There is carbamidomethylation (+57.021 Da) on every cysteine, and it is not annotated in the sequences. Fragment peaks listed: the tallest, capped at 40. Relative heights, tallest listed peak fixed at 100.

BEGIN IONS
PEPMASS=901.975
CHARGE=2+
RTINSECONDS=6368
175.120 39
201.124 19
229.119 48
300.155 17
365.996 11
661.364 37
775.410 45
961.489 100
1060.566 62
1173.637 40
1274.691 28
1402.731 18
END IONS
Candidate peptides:
1. VEATGATLVWNPEFLR (99%)
Chemical formula: C83H127N21O24; Share of listed intensity explained: 98%
Ion assignments: y1 at 175.120; a2 at 201.124; b2 at 229.119; b3 at 300.155; y5 at 661.364; y6 at 775.410; y7 at 961.489; y8 at 1060.566; y9 at 1173.637; y10 at 1274.691; y12 at 1402.731

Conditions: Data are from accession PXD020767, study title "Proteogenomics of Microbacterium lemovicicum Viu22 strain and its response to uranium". Species: Microbacterium sp. LEw-1055. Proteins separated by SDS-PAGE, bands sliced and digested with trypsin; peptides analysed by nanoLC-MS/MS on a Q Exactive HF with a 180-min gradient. Recorded for this sample: strain: Viu22. Proteins were digested with trypsin. The instrument was Q Exactive HF.